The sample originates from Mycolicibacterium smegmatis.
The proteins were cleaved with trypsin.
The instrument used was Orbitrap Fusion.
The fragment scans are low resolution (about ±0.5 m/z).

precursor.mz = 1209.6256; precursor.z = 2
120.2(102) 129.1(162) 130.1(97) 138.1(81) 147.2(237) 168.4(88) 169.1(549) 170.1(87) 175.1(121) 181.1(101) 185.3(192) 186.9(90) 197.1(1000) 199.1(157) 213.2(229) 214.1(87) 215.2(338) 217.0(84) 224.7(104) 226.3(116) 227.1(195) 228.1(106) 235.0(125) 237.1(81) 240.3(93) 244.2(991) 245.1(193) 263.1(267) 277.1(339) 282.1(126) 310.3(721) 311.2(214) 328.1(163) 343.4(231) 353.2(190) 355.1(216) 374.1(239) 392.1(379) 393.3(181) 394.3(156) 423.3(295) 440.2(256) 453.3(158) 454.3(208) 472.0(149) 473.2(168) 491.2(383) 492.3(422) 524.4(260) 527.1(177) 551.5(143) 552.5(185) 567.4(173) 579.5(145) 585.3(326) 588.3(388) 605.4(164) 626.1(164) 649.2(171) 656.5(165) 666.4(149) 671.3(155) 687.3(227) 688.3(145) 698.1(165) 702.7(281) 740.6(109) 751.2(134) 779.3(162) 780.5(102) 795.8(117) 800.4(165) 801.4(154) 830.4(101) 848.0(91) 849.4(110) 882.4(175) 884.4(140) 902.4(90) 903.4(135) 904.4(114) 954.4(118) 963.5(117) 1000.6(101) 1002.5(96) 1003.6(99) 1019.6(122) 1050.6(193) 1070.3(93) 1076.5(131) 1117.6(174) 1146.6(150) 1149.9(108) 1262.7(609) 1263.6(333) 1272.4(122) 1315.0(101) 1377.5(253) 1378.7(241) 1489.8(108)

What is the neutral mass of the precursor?
That works out to 2417.237 Da: (m/z − 1.00728) × 2.

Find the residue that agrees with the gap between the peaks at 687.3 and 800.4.
Gap: 113.1 | Match: leucine or isoleucine (L/I) | Residue mass: 113.1

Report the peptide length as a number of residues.
22 amino acid residues.

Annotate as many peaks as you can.
y(1) +K = 147.2, y(2) +P = 244.2, y(3) +V = 343.4, y(7) = 779.3, y(9) +AL = 963.5, y(10) +S = 1050.6, y(12) +PD = 1262.7, y(13) +D = 1377.5, b(2) +VD = 215.2, b(4) +FE = 491.2, b(5) +P = 588.3, b(6) +V = 687.3, b(7) +I = 800.4, y(1)-H2O = 129.1, b(2)-H2O = 197.1, b(4)-H2O = 473.2, immonium F = 120.2, y(7) isotope = 780.5, y(12) isotope = 1263.6, y(13) isotope = 1378.7

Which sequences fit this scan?
VDFEPVILQDPDSALTATYVPK
Est. probability: 99%

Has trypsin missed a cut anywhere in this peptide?
Zero.

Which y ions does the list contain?
y1, y2, y3, y7, y9, y10, y12 and y13.

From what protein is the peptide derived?
Aldose 1-epimerase subfamily protein (MSMEG_0717, A0QQD7), residues 2 to 23.

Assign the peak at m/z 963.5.
Assignment for m/z 963.5: y(9), i.e. the last 9 residues (ALTATYVPK), charge 1+.